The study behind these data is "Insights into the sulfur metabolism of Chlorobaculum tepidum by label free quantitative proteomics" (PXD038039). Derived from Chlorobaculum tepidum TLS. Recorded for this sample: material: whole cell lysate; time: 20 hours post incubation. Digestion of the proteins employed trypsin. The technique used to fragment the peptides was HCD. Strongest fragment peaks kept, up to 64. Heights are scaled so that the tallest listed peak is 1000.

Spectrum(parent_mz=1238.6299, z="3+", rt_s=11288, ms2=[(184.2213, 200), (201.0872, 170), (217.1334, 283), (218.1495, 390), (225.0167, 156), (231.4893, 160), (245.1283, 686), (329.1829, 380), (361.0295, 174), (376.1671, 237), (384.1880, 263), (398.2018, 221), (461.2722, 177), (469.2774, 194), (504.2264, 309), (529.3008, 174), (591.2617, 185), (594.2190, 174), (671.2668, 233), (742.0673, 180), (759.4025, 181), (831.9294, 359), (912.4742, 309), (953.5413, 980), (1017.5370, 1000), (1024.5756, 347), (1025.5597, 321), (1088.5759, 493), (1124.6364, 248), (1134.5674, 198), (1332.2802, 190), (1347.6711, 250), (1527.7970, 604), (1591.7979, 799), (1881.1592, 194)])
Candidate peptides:
1. IASGLSPASQLVYNNFIEAFPFMQAPVNM(+15.99)VSGVAK, probability 0.90
Modified residues: oxidation on M29
Matched intensity: 64%
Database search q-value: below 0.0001
Protein: Chlorosome protein J (csmJ, O68983)
Location: 148-182
Measured neutral mass: 3712.868 Da
Residues whose order the peaks leave open: I1-G4, L5-S6, P7-Q10, Y13-F20, P21-F22, M23-Q24, P26-V30, S31-V33, A34-K35
Assignments:
* 218.1495 = y2
* 329.1829 = b4
* 376.1671 = internal PFM
* 384.1880 = internal PASQ
* 461.2722 = y5
* 504.2264 = internal PFMQ
* 529.3008 = b6
* 912.4742 = b10
* 953.5413 = y10-CH4SO
* 1017.5370 = y10
* 1024.5756 = y11-CH4SO
* 1025.5597 = b11
* 1088.5759 = y11
* 1124.6364 = b12
* 1347.6711 = y13
* 1527.7970 = y15-CH4SO
* 1591.7979 = y15